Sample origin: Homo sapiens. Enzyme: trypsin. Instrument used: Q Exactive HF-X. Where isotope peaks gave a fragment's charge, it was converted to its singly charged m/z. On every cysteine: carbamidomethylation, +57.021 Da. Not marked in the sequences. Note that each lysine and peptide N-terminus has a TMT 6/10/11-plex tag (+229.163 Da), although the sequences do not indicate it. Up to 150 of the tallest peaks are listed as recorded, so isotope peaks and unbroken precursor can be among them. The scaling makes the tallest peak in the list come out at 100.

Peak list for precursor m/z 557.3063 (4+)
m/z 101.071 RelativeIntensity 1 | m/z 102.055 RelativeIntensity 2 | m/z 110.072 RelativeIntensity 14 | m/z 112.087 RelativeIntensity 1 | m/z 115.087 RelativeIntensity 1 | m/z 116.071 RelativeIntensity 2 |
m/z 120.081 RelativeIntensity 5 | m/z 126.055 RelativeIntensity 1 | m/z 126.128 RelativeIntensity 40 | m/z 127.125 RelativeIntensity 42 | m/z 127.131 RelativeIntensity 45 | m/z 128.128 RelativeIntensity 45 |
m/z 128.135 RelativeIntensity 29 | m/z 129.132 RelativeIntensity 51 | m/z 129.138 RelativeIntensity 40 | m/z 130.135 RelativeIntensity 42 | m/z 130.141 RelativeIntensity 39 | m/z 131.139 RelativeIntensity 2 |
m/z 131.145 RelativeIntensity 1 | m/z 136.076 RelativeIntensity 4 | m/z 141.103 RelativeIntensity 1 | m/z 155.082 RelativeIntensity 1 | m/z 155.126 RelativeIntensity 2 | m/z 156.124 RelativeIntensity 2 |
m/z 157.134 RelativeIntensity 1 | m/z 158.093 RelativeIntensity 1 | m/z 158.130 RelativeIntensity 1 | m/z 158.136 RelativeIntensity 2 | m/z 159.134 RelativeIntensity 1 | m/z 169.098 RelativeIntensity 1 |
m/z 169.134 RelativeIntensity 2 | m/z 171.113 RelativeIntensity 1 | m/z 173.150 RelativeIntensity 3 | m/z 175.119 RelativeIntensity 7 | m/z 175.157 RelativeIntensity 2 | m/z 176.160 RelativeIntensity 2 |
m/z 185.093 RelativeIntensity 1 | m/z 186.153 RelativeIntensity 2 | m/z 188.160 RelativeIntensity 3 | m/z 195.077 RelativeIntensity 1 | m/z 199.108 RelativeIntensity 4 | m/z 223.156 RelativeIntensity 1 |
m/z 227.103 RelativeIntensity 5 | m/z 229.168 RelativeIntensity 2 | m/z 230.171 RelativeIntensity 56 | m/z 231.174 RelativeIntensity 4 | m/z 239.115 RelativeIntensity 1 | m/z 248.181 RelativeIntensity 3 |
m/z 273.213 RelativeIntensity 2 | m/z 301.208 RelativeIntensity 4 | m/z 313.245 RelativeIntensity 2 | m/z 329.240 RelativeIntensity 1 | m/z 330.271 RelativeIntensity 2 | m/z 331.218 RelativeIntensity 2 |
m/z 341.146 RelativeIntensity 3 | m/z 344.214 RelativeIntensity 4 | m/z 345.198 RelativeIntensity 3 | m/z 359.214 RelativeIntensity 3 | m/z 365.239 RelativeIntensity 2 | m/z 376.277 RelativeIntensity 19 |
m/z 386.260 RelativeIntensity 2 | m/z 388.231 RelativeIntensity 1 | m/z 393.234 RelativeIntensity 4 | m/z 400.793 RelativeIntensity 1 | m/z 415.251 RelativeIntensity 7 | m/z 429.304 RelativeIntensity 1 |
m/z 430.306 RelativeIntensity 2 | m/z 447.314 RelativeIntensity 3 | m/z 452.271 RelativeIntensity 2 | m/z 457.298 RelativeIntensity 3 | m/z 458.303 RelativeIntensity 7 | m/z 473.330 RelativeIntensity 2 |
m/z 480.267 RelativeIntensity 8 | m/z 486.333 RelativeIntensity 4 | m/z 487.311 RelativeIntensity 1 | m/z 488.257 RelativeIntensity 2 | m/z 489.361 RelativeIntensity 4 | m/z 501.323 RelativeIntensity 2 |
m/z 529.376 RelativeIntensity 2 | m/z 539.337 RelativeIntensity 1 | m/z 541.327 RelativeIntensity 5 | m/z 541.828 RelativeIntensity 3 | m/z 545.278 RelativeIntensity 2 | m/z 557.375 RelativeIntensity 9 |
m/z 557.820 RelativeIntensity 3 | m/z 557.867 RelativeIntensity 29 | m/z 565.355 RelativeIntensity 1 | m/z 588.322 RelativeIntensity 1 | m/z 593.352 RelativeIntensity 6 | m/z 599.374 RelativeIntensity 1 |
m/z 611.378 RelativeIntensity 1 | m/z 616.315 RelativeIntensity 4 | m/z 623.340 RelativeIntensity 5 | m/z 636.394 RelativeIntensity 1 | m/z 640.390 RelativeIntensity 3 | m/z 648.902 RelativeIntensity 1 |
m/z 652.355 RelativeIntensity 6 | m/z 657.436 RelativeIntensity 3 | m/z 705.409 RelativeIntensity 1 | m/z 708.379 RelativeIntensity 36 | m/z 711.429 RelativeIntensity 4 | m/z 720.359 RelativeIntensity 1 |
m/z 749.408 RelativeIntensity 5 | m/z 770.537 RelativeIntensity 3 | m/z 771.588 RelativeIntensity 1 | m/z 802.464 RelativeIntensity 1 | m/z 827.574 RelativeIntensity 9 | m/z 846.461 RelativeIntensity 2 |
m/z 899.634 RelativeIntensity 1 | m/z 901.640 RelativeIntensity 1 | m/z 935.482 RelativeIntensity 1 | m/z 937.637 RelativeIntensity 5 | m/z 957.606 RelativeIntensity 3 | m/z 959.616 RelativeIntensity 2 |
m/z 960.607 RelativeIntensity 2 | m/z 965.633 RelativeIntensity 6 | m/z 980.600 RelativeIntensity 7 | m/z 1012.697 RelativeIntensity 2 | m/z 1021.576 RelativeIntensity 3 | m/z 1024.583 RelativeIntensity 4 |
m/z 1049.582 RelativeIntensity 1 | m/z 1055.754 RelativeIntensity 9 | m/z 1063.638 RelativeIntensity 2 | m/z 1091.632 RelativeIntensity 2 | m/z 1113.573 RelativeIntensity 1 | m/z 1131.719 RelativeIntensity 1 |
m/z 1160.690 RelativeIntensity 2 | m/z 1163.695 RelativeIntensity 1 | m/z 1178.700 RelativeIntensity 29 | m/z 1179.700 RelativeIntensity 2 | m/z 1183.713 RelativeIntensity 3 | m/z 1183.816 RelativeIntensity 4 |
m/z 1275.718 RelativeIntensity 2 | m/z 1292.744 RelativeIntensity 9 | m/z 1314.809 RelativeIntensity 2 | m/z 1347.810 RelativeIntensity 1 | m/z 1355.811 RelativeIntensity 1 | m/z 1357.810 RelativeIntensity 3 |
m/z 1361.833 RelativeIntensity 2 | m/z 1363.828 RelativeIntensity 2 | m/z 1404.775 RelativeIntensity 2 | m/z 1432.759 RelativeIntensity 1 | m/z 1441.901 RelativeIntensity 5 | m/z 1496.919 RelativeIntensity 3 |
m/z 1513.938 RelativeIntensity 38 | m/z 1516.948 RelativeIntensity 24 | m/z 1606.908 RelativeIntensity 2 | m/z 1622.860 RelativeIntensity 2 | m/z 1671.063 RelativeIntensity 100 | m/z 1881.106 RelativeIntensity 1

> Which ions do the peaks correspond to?
376.277 -> y1; 623.340 -> y3; 980.600 -> y4; 541.327 -> y5 2+; 1178.700 -> y6; 1292.744 -> y7; 393.234 -> b1; 480.267 -> b2; 593.352 -> b3; 708.379 -> b4; 1063.638 -> y5-H2O; 1160.690 -> y6-H2O; 1275.718 -> y7-NH3; 365.239 -> a1; 452.271 -> a2; 565.355 -> a3; 341.146 -> internal PEN; 102.055 -> immonium E; 136.076 -> immonium Y; 230.171 -> tag ion; 126.128 -> tag reporter; 127.125 -> tag reporter; 127.131 -> tag reporter; 128.128 -> tag reporter; 128.135 -> tag reporter; 129.132 -> tag reporter; 129.138 -> tag reporter; 130.135 -> tag reporter; 130.141 -> tag reporter; 131.139 -> tag reporter; 131.145 -> tag reporter; 231.174 -> tag ion isotope; 541.828 -> y5 2+ isotope; 1179.700 -> y6 isotope

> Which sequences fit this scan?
{"YSLDPENPTKSCK": "99%"}

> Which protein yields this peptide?
Large ribosomal subunit protein uL22 (RPL17, P18621), residues 4 to 16.

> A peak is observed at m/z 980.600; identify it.
Ion y4 is the peak at m/z 980.600: the last 4 residues (KSCK), charge 1+.

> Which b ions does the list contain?
b1, b2, b3 and b4.